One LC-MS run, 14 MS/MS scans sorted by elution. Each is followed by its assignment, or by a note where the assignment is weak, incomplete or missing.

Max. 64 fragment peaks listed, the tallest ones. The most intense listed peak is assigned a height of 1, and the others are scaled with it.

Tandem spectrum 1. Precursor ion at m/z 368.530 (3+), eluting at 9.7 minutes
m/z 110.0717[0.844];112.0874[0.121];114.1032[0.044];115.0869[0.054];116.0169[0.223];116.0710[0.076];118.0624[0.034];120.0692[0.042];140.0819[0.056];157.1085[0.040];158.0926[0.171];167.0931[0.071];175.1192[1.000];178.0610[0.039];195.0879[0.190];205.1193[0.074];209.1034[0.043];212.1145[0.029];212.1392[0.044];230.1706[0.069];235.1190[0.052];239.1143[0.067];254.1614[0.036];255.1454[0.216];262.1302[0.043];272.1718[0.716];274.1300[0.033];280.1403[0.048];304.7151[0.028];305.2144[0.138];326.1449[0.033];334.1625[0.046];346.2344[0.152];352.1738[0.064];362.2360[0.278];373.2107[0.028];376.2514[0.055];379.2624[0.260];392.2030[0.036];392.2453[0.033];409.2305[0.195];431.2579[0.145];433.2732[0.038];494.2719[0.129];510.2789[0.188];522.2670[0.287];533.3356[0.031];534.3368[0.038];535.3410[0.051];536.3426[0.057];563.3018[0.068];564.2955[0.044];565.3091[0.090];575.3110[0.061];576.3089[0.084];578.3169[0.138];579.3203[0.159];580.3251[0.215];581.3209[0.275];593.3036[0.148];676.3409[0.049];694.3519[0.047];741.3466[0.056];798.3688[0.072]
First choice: [+304.2071]-GC[+57.0215]ATHPR picked at isotope +1, probability 0.99
Chemical formula: C39[13C]7H76N14[15N]2O13S; Calculated monoisotopic mass: 1101.5674 Da; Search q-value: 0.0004
Marked peaks: 110.0717 -> immonium H | 112.0874 -> immonium R-NH3 | 157.1085 -> y1-H2O | 158.0926 -> y1-NH3 | 175.1192 -> y1 | 205.1193 -> y3^2+ | 235.1190 -> internal-HP | 239.1143 -> internal-TH | 254.1614 -> y2-H2O | 255.1454 -> y2-NH3 | 272.1718 -> y2 | 305.2144 -> whole tag | 362.2360 -> b1 | 392.2030 -> y3-NH3 | 409.2305 -> y3 | 494.2719 -> a2 | 510.2789 -> y4 | 522.2670 -> b2 | 563.3018 -> y5-H2O | 565.3091 -> a3 | 581.3209 -> y5 | 593.3036 -> b3 | 676.3409 -> b4-H2O | 694.3519 -> b4 | 741.3466 -> y6

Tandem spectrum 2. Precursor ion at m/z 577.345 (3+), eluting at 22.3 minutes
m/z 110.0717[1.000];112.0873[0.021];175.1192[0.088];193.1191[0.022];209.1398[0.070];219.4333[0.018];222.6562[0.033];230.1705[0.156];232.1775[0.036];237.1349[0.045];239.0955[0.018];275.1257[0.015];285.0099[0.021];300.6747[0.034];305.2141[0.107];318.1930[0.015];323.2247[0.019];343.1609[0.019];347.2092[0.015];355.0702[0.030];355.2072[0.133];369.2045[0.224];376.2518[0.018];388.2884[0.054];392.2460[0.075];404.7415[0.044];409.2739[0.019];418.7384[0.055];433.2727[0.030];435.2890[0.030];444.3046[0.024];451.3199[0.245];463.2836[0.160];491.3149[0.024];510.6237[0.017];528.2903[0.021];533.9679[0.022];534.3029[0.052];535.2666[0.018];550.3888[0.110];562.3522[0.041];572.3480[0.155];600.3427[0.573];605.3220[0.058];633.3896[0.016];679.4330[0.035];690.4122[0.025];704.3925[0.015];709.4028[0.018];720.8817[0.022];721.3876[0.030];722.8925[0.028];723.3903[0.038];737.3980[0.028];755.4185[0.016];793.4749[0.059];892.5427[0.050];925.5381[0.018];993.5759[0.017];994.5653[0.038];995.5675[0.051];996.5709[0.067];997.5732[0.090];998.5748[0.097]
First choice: [+304.2071]-SAHHVVNEVK[+304.2071] picked at isotope +2, probability 0.99
Chemical formula: C64[13C]14H128N18[15N]4O21; Calculated monoisotopic mass: 1726.9975 Da; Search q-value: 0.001
Marked peaks: 110.0717 -> immonium H | 209.1398 -> internal-HV-CO | 237.1349 -> internal-HV | 275.1257 -> internal-HH | 300.6747 -> b3^2+ | 305.2141 -> whole tag | 343.1609 -> internal-VNE | 369.2045 -> b4^2+ | 392.2460 -> b1 | 418.7384 -> b5^2+ | 435.2890 -> a2 | 451.3199 -> y1 | 463.2836 -> b2 | 550.3888 -> y2 | 572.3480 -> a3 | 600.3427 -> b3 | 679.4330 -> y3 | 709.4028 -> a4 | 737.3980 -> b4 | 793.4749 -> y4 | 892.5427 -> y5

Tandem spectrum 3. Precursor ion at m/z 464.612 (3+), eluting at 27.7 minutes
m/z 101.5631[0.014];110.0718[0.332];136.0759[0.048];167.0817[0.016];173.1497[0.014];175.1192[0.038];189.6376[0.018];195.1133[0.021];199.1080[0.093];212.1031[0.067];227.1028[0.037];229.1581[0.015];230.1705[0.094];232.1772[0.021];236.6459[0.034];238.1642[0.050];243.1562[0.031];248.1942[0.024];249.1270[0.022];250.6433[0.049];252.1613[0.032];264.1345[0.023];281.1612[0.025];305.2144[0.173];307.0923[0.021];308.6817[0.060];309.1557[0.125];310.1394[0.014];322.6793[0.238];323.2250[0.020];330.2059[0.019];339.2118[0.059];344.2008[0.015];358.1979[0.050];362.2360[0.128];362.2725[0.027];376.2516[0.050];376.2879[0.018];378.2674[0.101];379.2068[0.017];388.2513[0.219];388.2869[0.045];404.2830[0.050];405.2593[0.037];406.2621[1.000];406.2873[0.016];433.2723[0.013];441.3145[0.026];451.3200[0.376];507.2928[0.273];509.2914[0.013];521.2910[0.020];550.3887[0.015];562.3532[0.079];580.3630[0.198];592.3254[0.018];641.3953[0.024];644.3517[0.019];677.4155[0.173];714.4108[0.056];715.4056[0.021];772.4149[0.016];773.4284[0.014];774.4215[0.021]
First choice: [+304.2071]-TPPNPEK[+304.2071] picked at isotope +1, probability 0.90
Chemical formula: C50[13C]14H105N11[15N]4O18; Calculated monoisotopic mass: 1389.8113 Da; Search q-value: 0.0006
Marked peaks: 195.1133 -> internal-PP | 199.1080 -> internal-PE-CO | 212.1031 -> internal-PN | 227.1028 -> internal-PE | 305.2144 -> whole tag | 309.1557 -> internal-PPN | 330.2059 -> y3-H2O^2+ | 339.2118 -> y3^2+ | 378.2674 -> a1 | 406.2621 -> b1 | 451.3200 -> y1 | 562.3532 -> y2-H2O | 580.3630 -> y2 | 677.4155 -> y3 | 714.4108 -> b4

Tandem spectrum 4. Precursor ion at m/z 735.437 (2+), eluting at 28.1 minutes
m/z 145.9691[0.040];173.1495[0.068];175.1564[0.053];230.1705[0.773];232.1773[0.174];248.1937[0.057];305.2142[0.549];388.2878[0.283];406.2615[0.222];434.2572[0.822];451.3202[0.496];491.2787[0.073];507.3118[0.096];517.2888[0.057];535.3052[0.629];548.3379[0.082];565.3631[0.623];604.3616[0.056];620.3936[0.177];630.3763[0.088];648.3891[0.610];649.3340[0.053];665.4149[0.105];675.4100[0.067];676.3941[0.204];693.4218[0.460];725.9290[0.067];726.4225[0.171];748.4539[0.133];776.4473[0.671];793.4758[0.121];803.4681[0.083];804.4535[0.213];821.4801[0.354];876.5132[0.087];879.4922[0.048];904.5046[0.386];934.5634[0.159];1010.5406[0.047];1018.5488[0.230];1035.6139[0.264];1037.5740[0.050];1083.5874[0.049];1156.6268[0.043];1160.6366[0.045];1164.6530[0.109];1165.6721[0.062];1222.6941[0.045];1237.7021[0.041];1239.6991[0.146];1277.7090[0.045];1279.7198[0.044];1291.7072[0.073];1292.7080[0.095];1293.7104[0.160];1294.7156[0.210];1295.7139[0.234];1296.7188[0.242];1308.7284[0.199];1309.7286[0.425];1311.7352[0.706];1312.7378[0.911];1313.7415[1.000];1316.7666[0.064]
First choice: [+304.2071]-ETLQQNK[+304.2071] picked at isotope +1, probability 0.99
Chemical formula: C51[13C]14H111N13[15N]4O20; Calculated monoisotopic mass: 1467.8542 Da; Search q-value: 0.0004
Marked peaks: 305.2142 -> whole tag | 406.2615 -> a1 | 434.2572 -> b1 | 451.3202 -> y1 | 507.3118 -> a2 | 517.2888 -> b2-H2O | 535.3052 -> b2 | 548.3379 -> y2-NH3 | 565.3631 -> y2 | 620.3936 -> a3 | 630.3763 -> b3-H2O | 648.3891 -> b3 | 675.4100 -> y3-H2O | 676.3941 -> y3-NH3 | 693.4218 -> y3 | 725.9290 -> precursor-H2O^2+ | 726.4225 -> precursor-NH3^2+ | 748.4539 -> a4 | 776.4473 -> b4 | 803.4681 -> y4-H2O | 804.4535 -> y4-NH3 | 821.4801 -> y4 | 876.5132 -> a5 | 904.5046 -> b5 | 934.5634 -> y5 | 1018.5488 -> b6 | 1035.6139 -> y6

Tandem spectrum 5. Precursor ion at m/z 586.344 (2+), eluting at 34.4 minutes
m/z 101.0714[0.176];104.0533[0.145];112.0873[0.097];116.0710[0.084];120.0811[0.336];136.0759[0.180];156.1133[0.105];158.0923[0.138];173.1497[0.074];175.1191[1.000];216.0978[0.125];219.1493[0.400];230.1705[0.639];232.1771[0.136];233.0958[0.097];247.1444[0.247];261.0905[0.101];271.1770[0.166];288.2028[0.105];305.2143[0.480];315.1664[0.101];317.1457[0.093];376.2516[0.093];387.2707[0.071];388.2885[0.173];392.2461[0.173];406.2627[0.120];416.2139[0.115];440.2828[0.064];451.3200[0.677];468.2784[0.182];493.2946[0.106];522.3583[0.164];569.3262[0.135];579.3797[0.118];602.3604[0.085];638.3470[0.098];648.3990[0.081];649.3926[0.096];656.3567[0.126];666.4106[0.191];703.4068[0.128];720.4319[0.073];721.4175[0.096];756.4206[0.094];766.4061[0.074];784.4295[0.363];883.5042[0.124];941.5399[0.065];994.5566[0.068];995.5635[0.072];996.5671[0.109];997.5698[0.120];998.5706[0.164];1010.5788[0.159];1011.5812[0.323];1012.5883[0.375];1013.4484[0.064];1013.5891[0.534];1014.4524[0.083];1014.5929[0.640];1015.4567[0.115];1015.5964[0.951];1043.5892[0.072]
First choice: [+304.2071]-YTSQVIR picked at isotope +1, probability 0.99
Chemical formula: C46[13C]7H88N12[15N]2O15; Calculated monoisotopic mass: 1169.6729 Da; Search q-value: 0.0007; Source protein: Coatomer subunit gamma (At4g34450, Q0WW26); Organism: Arabidopsis thaliana
Marked peaks: 101.0714 -> immonium Q | 112.0873 -> immonium R-NH3 | 136.0759 -> immonium Y | 158.0923 -> y1-NH3 | 175.1191 -> y1 | 271.1770 -> y2-NH3 | 288.2028 -> y2 | 305.2143 -> whole tag | 315.1664 -> internal-SQV | 317.1457 -> internal-TSQ | 387.2707 -> y3 | 416.2139 -> internal-TSQV | 440.2828 -> a1 | 468.2784 -> b1 | 569.3262 -> b2 | 602.3604 -> y5 | 638.3470 -> b3-H2O | 656.3567 -> b3 | 703.4068 -> y6 | 766.4061 -> b4-H2O | 996.5671 -> b6 | 997.5698 -> b6 isotope

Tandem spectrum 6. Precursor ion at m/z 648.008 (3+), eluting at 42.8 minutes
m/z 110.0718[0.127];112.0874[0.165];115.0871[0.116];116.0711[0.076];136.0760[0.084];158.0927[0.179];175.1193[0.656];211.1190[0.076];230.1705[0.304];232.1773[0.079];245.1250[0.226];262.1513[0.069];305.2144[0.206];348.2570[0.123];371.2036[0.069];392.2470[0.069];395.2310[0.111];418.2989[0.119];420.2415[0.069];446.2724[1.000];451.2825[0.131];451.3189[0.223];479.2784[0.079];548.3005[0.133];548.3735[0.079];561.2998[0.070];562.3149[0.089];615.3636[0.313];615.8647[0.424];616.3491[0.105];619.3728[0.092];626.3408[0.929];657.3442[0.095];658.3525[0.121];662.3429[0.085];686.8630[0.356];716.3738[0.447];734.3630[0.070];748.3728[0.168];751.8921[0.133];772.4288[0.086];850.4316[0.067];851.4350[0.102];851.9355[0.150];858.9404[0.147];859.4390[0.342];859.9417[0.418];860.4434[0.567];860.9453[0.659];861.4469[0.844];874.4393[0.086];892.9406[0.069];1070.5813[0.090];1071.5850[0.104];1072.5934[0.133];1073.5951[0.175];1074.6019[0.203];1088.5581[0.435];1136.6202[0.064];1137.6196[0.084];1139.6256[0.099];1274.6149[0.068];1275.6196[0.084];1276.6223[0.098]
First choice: [+304.2071]-SSM[+15.9949]ARPESLTDALSR picked at isotope +1, probability 0.99
Chemical formula: C73[13C]7H138N22[15N]2O29S; Calculated monoisotopic mass: 1939.9958 Da; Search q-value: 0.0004; Source protein: PRA1 family protein B1 (PRA1B1, Q9LYN0); Organism: Arabidopsis thaliana
Marked peaks: 112.0874 -> immonium R-NH3 | 158.0927 -> y1-NH3 | 175.1193 -> y1 | 245.1250 -> y2-NH3 | 262.1513 -> y2 | 305.2144 -> whole tag | 392.2470 -> b1 | 446.2724 -> y4 | 451.2825 -> a2 | 479.2784 -> b2 | 561.2998 -> y5 | 562.3149 -> b3-CH4SO | 626.3408 -> precursor-CH4SO^3+ | 658.3525 -> y12^2+ | 662.3429 -> y6 | 748.3728 -> b11^2+ | 1088.5581 -> y10

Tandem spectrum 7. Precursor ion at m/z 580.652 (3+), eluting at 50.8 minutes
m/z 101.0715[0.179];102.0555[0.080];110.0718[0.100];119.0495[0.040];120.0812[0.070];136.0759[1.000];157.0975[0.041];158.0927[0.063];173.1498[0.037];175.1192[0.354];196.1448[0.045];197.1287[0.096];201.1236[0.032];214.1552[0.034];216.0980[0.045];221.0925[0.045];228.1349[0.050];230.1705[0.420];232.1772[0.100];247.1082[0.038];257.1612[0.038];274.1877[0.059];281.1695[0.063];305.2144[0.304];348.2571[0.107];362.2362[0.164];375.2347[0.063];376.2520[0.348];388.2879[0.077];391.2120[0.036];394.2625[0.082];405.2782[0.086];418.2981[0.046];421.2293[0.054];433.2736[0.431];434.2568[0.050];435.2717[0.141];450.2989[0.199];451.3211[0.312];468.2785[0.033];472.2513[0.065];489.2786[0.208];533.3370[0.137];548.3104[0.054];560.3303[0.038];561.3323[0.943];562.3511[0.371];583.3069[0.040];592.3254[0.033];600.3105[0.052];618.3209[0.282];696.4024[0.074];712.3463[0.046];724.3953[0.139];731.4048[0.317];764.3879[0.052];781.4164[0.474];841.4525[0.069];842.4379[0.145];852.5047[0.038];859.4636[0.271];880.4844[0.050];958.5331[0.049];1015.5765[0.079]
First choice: [+304.2071]-GAQYGVQLENTVR picked at isotope +1, probability 0.99
Chemical formula: C69[13C]7H124N20[15N]2O24; Calculated monoisotopic mass: 1737.9334 Da; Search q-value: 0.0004
Marked peaks: 101.0715 -> immonium Q | 102.0555 -> immonium E | 136.0759 -> immonium Y | 157.0975 -> internal-GV | 158.0927 -> y1-NH3 | 175.1192 -> y1 | 201.1236 -> internal-TV | 216.0980 -> internal-NT | 221.0925 -> internal-YG | 228.1349 -> internal-VQ | 257.1612 -> y2-NH3 | 274.1877 -> y2 | 305.2144 -> whole tag | 362.2362 -> b1 | 375.2347 -> y3 | 405.2782 -> a2 | 421.2293 -> y7-H2O^2+ | 433.2736 -> b2 | 472.2513 -> y4-NH3 | 489.2786 -> y4 | 533.3370 -> a3 | 561.3323 -> b3 | 600.3105 -> y5-H2O | 618.3209 -> y5 | 696.4024 -> a4 | 724.3953 -> b4 | 731.4048 -> y6 | 764.3879 -> b5-NH3 | 781.4164 -> b5 | 841.4525 -> y7-H2O | 842.4379 -> y7-NH3 | 859.4636 -> y7 | 880.4844 -> b6 | 958.5331 -> y8

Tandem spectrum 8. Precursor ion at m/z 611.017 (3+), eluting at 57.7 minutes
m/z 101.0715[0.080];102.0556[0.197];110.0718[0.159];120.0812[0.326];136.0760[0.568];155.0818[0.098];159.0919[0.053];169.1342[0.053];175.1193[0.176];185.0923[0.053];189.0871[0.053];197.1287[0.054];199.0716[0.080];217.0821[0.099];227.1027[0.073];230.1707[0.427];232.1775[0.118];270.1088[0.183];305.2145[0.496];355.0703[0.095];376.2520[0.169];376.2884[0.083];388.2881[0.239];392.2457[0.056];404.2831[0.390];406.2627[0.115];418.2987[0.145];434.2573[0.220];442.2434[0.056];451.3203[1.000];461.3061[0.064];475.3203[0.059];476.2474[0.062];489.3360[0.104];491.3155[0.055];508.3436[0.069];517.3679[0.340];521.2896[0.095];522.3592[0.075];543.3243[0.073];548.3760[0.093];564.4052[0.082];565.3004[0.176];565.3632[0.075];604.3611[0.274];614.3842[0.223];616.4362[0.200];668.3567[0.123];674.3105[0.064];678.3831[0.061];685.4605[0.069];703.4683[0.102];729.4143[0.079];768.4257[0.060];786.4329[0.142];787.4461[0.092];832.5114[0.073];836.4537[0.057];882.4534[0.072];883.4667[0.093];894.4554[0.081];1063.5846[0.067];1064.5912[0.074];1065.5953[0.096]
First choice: [+304.2071]-VIVSENPGDYK[+304.2071] picked at isotope +2, probability 0.98
Chemical formula: C70[13C]14H135N15[15N]4O25; Calculated monoisotopic mass: 1828.0228 Da; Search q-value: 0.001
Marked peaks: 102.0556 -> immonium E | 136.0760 -> immonium Y | 270.1088 -> internal-PGD | 305.2145 -> whole tag | 376.2884 -> a1 | 404.2831 -> b1 | 442.2434 -> y5^2+ | 451.3203 -> y1 | 517.3679 -> b2 | 614.3842 -> y2 | 616.4362 -> b3 | 685.4605 -> b4-H2O | 703.4683 -> b4 | 729.4143 -> y3 | 768.4257 -> y4-H2O | 786.4329 -> y4 | 832.5114 -> b5

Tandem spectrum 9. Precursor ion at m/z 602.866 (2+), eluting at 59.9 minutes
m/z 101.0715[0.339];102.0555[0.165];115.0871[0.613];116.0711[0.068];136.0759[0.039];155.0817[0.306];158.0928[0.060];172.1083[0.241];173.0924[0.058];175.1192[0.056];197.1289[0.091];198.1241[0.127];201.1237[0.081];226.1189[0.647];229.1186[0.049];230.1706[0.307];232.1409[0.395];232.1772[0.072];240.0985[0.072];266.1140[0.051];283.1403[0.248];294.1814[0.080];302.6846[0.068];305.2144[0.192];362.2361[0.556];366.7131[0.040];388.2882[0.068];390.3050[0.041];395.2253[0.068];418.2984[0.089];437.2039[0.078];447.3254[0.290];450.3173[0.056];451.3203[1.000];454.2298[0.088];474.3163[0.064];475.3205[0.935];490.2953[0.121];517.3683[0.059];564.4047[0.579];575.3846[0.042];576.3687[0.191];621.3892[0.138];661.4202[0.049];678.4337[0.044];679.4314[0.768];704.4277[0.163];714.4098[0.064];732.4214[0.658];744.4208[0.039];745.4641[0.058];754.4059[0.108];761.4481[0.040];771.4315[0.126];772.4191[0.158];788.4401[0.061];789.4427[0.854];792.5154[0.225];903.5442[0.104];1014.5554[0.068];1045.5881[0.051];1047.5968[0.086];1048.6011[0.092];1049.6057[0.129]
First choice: [+304.2071]-IVVELN[+0.9840]GR, probability 0.65; alternatively something else, probability 0.35
Marked peaks: 102.0555 -> immonium E | 158.0928 -> y1-NH3 | 175.1192 -> y1 | 232.1409 -> y2 | 305.2144 -> whole tag | 390.3050 -> a1 | 418.2984 -> b1 | 517.3683 -> b2

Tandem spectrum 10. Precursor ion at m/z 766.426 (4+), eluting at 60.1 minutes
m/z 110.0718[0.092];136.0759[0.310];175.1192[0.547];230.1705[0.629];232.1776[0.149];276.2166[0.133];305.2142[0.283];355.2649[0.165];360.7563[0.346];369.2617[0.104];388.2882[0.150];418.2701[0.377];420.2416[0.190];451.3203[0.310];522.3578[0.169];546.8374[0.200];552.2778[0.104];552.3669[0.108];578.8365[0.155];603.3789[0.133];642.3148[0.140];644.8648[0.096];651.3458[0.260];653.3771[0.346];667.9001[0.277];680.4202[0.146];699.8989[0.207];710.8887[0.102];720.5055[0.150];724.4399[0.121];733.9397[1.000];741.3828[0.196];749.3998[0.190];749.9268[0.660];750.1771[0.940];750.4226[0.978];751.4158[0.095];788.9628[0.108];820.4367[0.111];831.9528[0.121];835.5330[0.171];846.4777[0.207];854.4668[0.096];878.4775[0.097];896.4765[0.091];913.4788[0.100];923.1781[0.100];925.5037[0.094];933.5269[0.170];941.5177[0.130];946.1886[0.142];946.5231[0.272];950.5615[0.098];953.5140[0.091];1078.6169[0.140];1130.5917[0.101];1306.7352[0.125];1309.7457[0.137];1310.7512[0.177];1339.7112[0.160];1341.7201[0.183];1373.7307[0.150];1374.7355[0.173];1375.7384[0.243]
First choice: [+304.2071]-K[+304.2071]GM[+15.9949]SQLELEDQVQDDLK[+304.2071]R picked at isotope +2, probability 0.99
Chemical formula: C112[13C]21H225N29[15N]6O43S; Calculated monoisotopic mass: 3059.6743 Da; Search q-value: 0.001
Marked peaks: 175.1192 -> y1 | 305.2142 -> whole tag | 360.7563 -> y3^2+ | 369.2617 -> b1^2+ | 418.2701 -> y4^2+ | 578.8365 -> b5^2+ | 644.8648 -> y8-NH3^2+ | 653.3771 -> y8^2+ | 699.8989 -> b7^2+ | 710.8887 -> y9^2+ | 720.5055 -> y3 | 749.9268 -> precursor-CH4SO^4+ | 750.1771 -> precursor-CH4SO^4+ isotope | 750.4226 -> precursor-CH4SO^4+ 2nd isotope | 831.9528 -> y11^2+ | 835.5330 -> y4 | 878.4775 -> b10^2+ | 896.4765 -> y12^2+ | 933.5269 -> y5-NH3 | 950.5615 -> y5 | 1078.6169 -> y6

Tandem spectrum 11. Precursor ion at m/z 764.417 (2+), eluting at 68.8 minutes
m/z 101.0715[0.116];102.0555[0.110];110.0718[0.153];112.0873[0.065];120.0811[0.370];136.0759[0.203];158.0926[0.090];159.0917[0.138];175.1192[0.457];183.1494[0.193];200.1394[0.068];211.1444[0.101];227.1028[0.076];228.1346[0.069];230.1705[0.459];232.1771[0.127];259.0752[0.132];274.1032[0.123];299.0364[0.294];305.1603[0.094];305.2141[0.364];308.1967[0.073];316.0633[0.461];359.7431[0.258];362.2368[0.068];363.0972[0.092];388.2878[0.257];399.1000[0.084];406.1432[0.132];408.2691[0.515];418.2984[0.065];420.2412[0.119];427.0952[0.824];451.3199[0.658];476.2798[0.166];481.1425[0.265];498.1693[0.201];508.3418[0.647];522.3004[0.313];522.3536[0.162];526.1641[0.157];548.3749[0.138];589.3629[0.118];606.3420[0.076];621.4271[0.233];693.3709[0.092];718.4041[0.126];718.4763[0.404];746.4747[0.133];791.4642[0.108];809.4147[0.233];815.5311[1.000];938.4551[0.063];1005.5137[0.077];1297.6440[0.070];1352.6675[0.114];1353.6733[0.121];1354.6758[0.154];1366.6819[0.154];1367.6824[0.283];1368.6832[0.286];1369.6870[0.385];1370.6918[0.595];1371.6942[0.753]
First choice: [+304.2071]-GNIESAESLFR picked at isotope +1, probability 0.80; alternatively something else, probability 0.20
Marked peaks: 102.0555 -> immonium E | 112.0873 -> immonium R-NH3 | 120.0811 -> immonium F | 158.0926 -> y1-NH3 | 175.1192 -> y1 | 305.1603 -> y2-NH3 | 305.2141 -> whole tag | 362.2368 -> b1 | 476.2798 -> b2 | 522.3004 -> y4 | 589.3629 -> b3 | 718.4041 -> b4 | 809.4147 -> y7 | 938.4551 -> y8 | 1005.5137 -> b7

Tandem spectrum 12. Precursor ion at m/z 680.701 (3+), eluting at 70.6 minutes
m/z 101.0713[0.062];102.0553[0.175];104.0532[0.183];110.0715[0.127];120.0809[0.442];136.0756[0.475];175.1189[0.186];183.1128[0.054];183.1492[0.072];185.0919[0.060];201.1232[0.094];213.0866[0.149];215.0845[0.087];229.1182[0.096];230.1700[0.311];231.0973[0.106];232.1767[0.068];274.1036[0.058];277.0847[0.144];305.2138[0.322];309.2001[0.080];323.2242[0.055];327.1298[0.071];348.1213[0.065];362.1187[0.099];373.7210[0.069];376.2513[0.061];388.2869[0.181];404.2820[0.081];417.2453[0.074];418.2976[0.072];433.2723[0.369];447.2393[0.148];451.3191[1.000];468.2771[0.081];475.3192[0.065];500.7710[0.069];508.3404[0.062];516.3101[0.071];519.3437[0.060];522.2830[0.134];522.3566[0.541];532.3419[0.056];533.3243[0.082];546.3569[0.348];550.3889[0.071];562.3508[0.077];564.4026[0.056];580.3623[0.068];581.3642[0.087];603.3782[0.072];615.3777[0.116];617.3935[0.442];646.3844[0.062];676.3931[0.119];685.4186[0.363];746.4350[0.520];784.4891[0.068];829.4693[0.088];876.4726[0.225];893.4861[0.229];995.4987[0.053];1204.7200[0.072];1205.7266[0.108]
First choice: [+304.2071]-QLAEM[+15.9949]MTEVYAK[+304.2071] picked at isotope +2, probability 0.98
Chemical formula: C77[13C]14H150N16[15N]4O27S2; Calculated monoisotopic mass: 2037.0772 Da; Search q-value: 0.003
Marked peaks: 101.0713 -> immonium Q | 102.0553 -> immonium E | 104.0532 -> immonium M | 136.0756 -> immonium Y | 201.1232 -> internal-EV-CO | 213.0866 -> internal-TE-H2O | 229.1182 -> internal-EV | 231.0973 -> internal-TE | 277.0847 -> internal-EM[+15.9949] | 305.2138 -> whole tag | 348.1213 -> internal-AEM[+15.9949] | 433.2723 -> b1 | 451.3191 -> y1 | 522.3566 -> y2 | 546.3569 -> b2 | 617.3935 -> b3 | 685.4186 -> y3 | 746.4350 -> b4 | 784.4891 -> y4 | 829.4693 -> b5-CH4SO

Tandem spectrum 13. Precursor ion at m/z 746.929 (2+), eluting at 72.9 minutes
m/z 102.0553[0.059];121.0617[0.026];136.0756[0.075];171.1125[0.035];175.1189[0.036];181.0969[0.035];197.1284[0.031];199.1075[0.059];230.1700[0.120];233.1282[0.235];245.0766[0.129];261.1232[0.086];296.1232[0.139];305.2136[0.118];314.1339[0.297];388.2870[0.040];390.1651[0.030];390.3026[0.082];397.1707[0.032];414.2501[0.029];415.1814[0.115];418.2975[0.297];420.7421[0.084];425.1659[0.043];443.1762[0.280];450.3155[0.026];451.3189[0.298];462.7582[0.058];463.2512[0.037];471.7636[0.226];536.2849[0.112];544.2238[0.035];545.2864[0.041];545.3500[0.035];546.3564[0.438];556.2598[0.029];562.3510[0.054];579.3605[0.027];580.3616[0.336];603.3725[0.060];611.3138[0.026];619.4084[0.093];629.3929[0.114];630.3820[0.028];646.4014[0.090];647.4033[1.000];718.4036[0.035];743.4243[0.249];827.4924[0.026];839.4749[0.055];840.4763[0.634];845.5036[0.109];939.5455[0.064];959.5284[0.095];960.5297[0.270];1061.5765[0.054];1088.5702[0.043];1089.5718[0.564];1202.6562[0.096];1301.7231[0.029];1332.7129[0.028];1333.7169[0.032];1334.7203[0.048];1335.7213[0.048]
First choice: [+304.2071]-LDGQPELFIR picked at isotope +1, probability 0.30; alternatively something else, probability 0.70
Marked peaks: 102.0553 -> immonium E | 175.1189 -> y1 | 305.2136 -> whole tag | 390.3026 -> a1 | 418.2975 -> b1 | 471.7636 -> y8-NH3^2+ | 562.3510 -> a3 | 718.4036 -> b4 | 959.5284 -> y8 | 960.5297 -> y8 isotope

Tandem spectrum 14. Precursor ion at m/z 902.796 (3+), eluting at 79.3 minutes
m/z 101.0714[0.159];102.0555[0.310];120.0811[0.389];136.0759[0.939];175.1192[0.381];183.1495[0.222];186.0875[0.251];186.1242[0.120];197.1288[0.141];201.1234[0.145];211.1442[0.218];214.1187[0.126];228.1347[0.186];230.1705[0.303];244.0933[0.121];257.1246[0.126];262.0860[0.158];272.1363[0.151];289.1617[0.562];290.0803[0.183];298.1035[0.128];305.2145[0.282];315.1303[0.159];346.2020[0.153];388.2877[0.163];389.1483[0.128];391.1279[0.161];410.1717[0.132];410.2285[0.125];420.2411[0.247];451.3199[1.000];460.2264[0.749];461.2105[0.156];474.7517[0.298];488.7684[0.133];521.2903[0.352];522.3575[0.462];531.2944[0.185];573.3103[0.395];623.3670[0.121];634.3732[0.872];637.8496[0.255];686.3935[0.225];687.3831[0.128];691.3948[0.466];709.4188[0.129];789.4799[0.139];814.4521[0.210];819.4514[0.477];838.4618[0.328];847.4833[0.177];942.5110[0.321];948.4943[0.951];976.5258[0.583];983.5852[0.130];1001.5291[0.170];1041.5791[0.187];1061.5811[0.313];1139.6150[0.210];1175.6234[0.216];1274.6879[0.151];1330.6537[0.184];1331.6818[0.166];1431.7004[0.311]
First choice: [+304.2071]-DTLGQEINVTC[+57.0215]EVQQLLGNNR picked at isotope +1, probability 0.99
Chemical formula: C106[13C]7H190N32[15N]2O40S; Calculated monoisotopic mass: 2704.3775 Da; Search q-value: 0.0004; Source protein: ATP synthase subunit beta, chloroplastic (atpB, P19366); Organism: Arabidopsis thaliana
Marked peaks: 101.0714 -> immonium Q | 102.0555 -> immonium E | 175.1192 -> y1 | 186.0875 -> internal-GQ | 186.1242 -> internal-NV-CO | 201.1234 -> internal-VT | 214.1187 -> internal-NV | 228.1347 -> internal-IN | 257.1246 -> internal-QQ | 262.0860 -> internal-TC[+57.0215] | 272.1363 -> y2-NH3 | 289.1617 -> y2 | 290.0803 -> internal-C[+57.0215]E | 305.2145 -> whole tag | 315.1303 -> internal-GQE | 389.1483 -> internal-C[+57.0215]EV | 391.1279 -> internal-TC[+57.0215]E | 420.2411 -> b1 | 460.2264 -> y4 | 521.2903 -> b2 | 573.3103 -> y5 | 634.3732 -> b3 | 686.3935 -> y6 | 691.3948 -> b4 | 814.4521 -> y7 | 819.4514 -> b5 | 942.5110 -> y8 | 948.4943 -> b6 | 1041.5791 -> y9 | 1061.5811 -> b7 | 1175.6234 -> b8 | 1274.6879 -> b9 | 1330.6537 -> y11 | 1431.7004 -> y12

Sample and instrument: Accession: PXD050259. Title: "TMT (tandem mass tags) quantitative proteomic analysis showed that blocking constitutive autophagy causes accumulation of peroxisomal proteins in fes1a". This one is from Arabidopsis thaliana. The sample: material: seedlings; medium: MS solid medium. Protease used: trypsin. Spectra from Q Exactive HF, fragmentation method HCD.